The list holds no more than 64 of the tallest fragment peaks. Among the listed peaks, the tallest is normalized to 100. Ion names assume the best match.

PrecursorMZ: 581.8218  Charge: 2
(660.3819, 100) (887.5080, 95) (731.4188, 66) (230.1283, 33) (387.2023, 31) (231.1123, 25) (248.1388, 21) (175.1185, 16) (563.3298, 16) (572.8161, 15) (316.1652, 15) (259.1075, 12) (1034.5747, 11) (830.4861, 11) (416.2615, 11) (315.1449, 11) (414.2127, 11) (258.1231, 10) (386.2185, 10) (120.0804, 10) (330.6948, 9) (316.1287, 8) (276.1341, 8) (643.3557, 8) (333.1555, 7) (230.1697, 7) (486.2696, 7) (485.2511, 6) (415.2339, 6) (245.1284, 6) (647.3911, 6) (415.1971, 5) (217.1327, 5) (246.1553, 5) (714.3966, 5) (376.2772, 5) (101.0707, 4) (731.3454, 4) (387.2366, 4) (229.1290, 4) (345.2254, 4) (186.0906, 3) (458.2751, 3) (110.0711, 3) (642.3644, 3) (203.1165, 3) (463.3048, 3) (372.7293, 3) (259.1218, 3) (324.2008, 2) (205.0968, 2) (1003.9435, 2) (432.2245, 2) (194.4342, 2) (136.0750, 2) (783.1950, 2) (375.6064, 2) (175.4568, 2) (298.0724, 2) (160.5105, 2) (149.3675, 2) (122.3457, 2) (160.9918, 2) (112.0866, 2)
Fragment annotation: 660.38 -> y6 | 887.51 -> y9 | 731.42 -> y7 | 387.20 -> internal APFA | 248.14 -> a2 | 175.12 -> y1 | 563.33 -> y5 | 572.82 -> precursor-H2O++ | 316.17 -> internal APF | 259.11 -> b2-NH3 | 1034.57 -> y10 | 830.49 -> y8 | 416.26 -> y4 | 315.14 -> b3-H2O | 414.21 -> b4-H2O | 258.12 -> b2-H2O | 120.08 -> immonium F | 330.69 -> y6++ | 316.13 -> b3-NH3 | 276.13 -> b2 | 643.36 -> y6-NH3 | 333.16 -> b3 | 486.27 -> internal PFAVA | 485.25 -> b5-H2O | 415.23 -> internal VAPF | 245.13 -> internal PF | 415.20 -> b4-NH3 | 217.13 -> internal PF-CO | 246.16 -> y2 | 714.40 -> y7-NH3 | 101.07 -> a1 | 229.13 -> y2-NH3 | 345.23 -> y3 | 205.10 -> internal FG | 432.22 -> b4 | 112.09 -> immonium R-NH3
Proposed peptide: QFGVAPFAVAR
Confidence: 0.99
PTMs: none
Molecular formula: C55H83N15O13
Calculated monoisotopic mass: 1161.6295 Da
Mass error: -0.4 ppm
Cleavages seen: 10 of 10
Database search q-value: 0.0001
Protein's organism: Felis catus
Residues the ladder does not order: none

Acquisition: The sample is from Felis catus. Proteolysis was carried out with trypsin. Instrument used: Orbitrap Fusion Lumos.